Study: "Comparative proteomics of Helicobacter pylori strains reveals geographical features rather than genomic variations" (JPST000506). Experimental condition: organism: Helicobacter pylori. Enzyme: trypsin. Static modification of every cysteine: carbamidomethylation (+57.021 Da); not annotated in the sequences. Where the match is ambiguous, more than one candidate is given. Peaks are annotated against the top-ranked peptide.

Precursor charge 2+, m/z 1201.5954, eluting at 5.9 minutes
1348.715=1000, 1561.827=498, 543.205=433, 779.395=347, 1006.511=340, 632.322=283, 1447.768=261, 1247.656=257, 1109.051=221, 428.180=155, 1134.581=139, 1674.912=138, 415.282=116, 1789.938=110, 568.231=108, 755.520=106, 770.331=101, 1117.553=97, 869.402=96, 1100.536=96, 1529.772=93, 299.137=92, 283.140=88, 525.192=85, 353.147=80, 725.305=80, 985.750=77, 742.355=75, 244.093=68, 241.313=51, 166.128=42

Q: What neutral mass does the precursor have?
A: First m/z − 1.00728, then × 2: 2401.176 Da.

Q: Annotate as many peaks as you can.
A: 632.322 (y5), 779.395 (y6 +F), 1006.511 (y8 +NI), 1134.581 (y9 +Q), 1247.656 (y10 +L), 1348.715 (y11 +T), 1447.768 (y12 +V), 1561.827 (y13 +N), 1674.912 (y14 +L), 1789.938 (y15 +D), 1109.051 (y19++), 283.140 (b3 +NAP), 1117.553 (y9-NH3), 1100.536 (y19-NH3++), 353.147 (b4-NH3), 244.093 (internal NE), 299.137 (internal PSN), 428.180 (internal PSNE), 543.205 (internal PSNED)

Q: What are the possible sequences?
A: {"NAPSNEDLNVTLQNIFNEIEK": "99%"}

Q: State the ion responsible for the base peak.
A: At m/z 1348.715 the ion is y11, which denotes the last 11 residues (TLQNIFNEIEK), charge 1+.

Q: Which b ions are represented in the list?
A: b3.

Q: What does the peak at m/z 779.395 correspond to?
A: m/z 779.395: y6, the last 6 residues (FNEIEK), charge 1+.